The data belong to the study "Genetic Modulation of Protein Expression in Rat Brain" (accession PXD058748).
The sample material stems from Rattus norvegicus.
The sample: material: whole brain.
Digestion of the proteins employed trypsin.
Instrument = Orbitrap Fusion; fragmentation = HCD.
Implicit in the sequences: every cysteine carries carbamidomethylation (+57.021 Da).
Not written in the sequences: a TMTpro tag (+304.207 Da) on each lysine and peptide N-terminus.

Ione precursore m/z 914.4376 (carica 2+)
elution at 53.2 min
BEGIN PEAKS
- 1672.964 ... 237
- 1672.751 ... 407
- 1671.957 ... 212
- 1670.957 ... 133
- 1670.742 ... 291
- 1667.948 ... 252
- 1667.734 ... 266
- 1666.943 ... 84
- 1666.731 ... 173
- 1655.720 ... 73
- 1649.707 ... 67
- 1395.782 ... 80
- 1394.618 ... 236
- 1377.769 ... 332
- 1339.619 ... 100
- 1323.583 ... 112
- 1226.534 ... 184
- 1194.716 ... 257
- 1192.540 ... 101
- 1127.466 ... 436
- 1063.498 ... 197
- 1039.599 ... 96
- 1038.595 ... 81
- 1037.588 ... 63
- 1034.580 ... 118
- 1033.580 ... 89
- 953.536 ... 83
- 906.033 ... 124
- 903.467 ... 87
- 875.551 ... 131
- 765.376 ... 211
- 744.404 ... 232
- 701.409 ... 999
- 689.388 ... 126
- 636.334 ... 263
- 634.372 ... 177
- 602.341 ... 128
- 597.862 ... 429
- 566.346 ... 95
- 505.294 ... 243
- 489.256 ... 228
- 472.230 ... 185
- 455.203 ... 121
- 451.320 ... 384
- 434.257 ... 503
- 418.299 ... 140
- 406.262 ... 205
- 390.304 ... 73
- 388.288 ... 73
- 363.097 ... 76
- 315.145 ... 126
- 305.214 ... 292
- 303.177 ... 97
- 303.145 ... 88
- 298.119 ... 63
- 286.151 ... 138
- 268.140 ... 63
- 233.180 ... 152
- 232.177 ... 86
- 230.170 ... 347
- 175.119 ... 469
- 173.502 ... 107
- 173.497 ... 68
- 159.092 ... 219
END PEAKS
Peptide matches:
- EAMECSDVIWQR (confidence 99%)
Chemical formula: C71[13C]7H123N19[15N]2O25S2
Error: -0.5 ppm
Share of listed intensity explained: 47%
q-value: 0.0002
Order taken from the database: S6-D7
Annotated peaks: imm W = 159.092, y1 = 175.119, y2-17 = 286.151, y2 = 303.177, intact tag = 305.214, int. WQ = 315.145, int. CSD = 363.097, a1 = 406.262, b1 = 434.257, y3-17 = 472.230, y3 = 489.256, b2 = 505.294, y4 = 602.341, b3 = 636.334, y5 = 701.409, b4 = 765.376, y7 = 903.467, y8 = 1063.498, b7 = 1127.466, y9 = 1192.540, b8 = 1226.534, y10 = 1323.583, b9 = 1339.619, y11 = 1394.618